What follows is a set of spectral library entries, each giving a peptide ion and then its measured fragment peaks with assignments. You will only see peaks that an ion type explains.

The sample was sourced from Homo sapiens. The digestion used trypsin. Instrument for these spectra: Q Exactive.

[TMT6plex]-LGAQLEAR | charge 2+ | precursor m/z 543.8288
101.071 123 <Imm-Q>;
102.055 111 <Imm-E>;
112.087 106 <Imm-R-NH3>;
158.092 250 <y1-NH3>;
175.119 647 <y1>;
201.086 19 <int. EA>;
214.155 16 <int. QL-CO>;
229.131 141 <y2-NH3>;
230.170 871 <tag ion>;
242.150 18 <int. QL>;
246.156 999 <y2>;
257.125 118 <int. GAQ>;
315.258 165 <a1>;
343.254 134 <b1>;
357.188 15 <y3-H2O>;
375.199 19 <y3>;
400.275 154 <b2>;
443.318 92 <a3>;
471.255 25 <y4-NH3>;
471.313 313 <b3>;
571.379 119 <a4>;
599.373 717 <b4>;
616.342 21 <y5>;
684.463 94 <a5>;
687.383 19 <y6>;
712.456 278 <b5>;
744.402 250 <y7>;
813.506 70 <a6>;
841.499 267 <b6>
Chance of being right: 99%

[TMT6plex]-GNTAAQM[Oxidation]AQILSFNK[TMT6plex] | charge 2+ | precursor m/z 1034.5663
200.102 77 <int. AQ>;
230.170 999 <tag ion>;
259.198 38 <a1>;
287.192 149 <b1>;
373.241 125 <a2>;
376.276 206 <y1>;
401.235 120 <b2>;
473.290 47 <y2-NH3>;
474.288 260 <a3>;
490.320 122 <y2>;
502.283 348 <b3>;
545.327 211 <a4>;
555.312 36 <b4-H2O>;
573.321 445 <b4>;
616.362 102 <a5>;
637.386 85 <y3>;
644.358 310 <b5>;
724.420 145 <y4>;
744.421 124 <a6>;
772.418 319 <b6>;
837.506 112 <y5>;
855.455 157 <b7-CH4SO>;
926.490 86 <b8-CH4SO>;
1054.551 152 <b9-CH4SO>
Chance of being right: 99%

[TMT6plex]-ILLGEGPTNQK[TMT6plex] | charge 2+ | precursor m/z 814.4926
199.107 14 <int. PT>;
230.170 999 <tag ion>;
244.092 12 <int. GEG>;
313.150 15 <int. PTN>;
315.259 286 <a1>;
343.254 375 <b1>;
376.276 116 <y1>;
428.344 50 <a2>;
456.339 222 <b2>;
487.307 25 <y2-NH3>;
504.335 62 <y2>;
541.429 19 <a3>;
569.422 101 <b3>;
601.349 17 <y3-NH3>;
618.379 33 <y3>;
626.446 75 <b4>;
727.493 20 <a5>;
755.488 66 <b5>;
812.509 39 <b6>;
816.476 38 <y5>;
856.474 23 <y6-NH3>;
873.501 92 <y6>;
1059.566 50 <y8>;
1172.654 19 <y9>
Chance of being right: 99%

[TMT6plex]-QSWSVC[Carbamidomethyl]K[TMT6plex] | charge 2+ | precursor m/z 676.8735
159.092 35 <Imm-W>;
230.170 999 <tag ion>;
246.123 15 <int. SW-CO>;
256.107 14 <int. SW-H2O>;
274.118 53 <int. SW>;
330.234 230 <a1>;
343.140 34 <int. SWS-H2O>;
358.229 271 <b1>;
361.150 31 <int. SWS>;
376.276 132 <y1>;
417.266 94 <a2>;
427.251 36 <b2-H2O>;
445.261 181 <b2>;
536.308 182 <y2>;
603.347 109 <a3>;
613.328 27 <b3-H2O>;
631.341 98 <b3>;
635.377 54 <y3>;
690.379 59 <a4>;
700.361 59 <b4-H2O>;
718.374 154 <b4>;
722.409 126 <y4>;
789.444 27 <a5>;
799.434 25 <b5-H2O>;
817.445 33 <b5>;
908.491 19 <y5>;
995.519 65 <y6>
Chance of being right: 99%